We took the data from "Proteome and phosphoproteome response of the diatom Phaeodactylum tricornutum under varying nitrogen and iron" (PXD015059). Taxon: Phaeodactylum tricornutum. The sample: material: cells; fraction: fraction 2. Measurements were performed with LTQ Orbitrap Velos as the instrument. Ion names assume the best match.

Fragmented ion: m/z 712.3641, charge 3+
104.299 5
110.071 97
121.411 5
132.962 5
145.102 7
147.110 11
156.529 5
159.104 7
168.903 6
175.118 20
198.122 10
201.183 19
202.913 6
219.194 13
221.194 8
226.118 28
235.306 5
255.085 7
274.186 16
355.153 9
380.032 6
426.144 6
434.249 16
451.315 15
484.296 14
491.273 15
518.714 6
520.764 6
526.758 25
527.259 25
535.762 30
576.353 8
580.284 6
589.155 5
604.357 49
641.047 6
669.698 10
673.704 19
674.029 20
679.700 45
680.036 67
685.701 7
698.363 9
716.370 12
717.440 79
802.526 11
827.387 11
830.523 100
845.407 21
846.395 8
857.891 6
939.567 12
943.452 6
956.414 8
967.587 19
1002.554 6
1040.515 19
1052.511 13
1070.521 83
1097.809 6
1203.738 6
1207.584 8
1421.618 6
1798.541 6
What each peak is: {"Imm-H": 110.071, "y1": 175.118, "int(PQ-CO)": 198.122, "int(PQ)": 226.118, "y2": 274.186, "int(PQE)": 355.153, "b1": 434.249, "b6++": 484.296, "b2": 491.273, "y10-H3PO4++": 535.762, "b3": 604.357, "prec-H3PO4+++": 679.700, "prec-H3PO4+++ 13C": 680.036, "y7-H3PO4": 716.370, "b4": 717.440, "a5": 802.526, "b5": 830.523, "y8-H3PO4": 845.407, "b6": 967.587, "y10-H3PO4": 1070.521, "y11-H3PO4": 1207.584}
Likeliest peptide: [+304.2054]-EGILLHPQEGTQSS[+79.9663]VR (confidence 0.50) / [+304.2054]-EGILLHPQEGTQS[+79.9663]SVR (confidence 0.30) / [+304.2054]-EGILLHPQEGT[+79.9663]QSSVR (confidence 0.20)